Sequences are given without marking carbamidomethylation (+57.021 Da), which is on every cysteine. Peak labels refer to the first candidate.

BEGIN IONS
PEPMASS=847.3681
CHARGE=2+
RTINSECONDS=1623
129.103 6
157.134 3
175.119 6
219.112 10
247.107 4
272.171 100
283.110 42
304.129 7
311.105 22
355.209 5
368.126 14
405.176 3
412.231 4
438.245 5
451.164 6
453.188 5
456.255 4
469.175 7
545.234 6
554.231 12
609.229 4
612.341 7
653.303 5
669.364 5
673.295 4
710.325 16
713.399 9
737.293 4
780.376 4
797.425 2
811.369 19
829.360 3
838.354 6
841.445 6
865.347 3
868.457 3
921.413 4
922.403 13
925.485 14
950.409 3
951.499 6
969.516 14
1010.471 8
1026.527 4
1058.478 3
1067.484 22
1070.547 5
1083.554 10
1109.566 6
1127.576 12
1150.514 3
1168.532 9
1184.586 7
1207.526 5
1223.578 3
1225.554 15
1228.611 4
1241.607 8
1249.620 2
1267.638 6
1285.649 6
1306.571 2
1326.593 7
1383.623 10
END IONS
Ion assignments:
ion	m/z
y1 +R	175.119
y2 +P	272.171
y3 +T[+79.9663]	453.188
y4 +T	554.231
y5 +V	653.303
y6 +G	710.325
y7 +T	811.369
y9 +AQ	1010.471
y10 +G	1067.484
y11 +T	1168.532
y12 +G	1225.554
y13 +T	1326.593
y14 +G	1383.623
b2 +M[+15.9949]Y	311.105
b3 +G	368.126
b4 +T	469.175
y3-H3PO4	355.209
y4-H3PO4	456.255
y6-H3PO4	612.341
y7-H3PO4	713.399
y8-H3PO4	841.445
y8-H2O	921.413
y8-NH3	922.403
y10-H3PO4	969.516
y11-H3PO4	1070.547
y11-H2O	1150.514
y12-H3PO4	1127.576
y14-H3PO4	1285.649
b2-CH4SO	247.107
b3-CH4SO	304.129
b4-CH4SO	405.176
b4-H2O	451.164
b6-H2O	609.229
b8-H2O	737.293
b9-H2O	865.347
a2	283.110
p-H2O++	838.354
Best candidate: M[+15.9949]YGTGTGAQTGVTT[+79.9663]PR
Assignment confidence: firm
Modified residues: oxidation on M1 and phosphorylation on T14 | Chemical formula: C66H109N20O28PS | Monoisotopic mass: 1692.7179 Da | Mass error: +2.2 ppm | Matched intensity: 76% | Cleavages seen: 13 of 15 | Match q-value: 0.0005 | Source protein: Fatty acid synthase subunit beta (SMACR_00840, A0A8S8ZKQ6) | Protein's organism: Sordaria macrospora | Residues whose order the peaks leave open: M1-Y2, A8-Q9

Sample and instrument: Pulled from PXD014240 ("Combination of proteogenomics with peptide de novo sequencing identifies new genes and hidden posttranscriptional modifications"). Sampled organism(s): Sordaria macrospora. Sample conditions: strain: R19027 (wild type); genotype: wild type; genome: PRJNA391581; material: mycelium; time: 7 days; medium: BMM liquid medium; method: trypsin digestion, pH 8. The protein sample was treated with trypsin for digestion.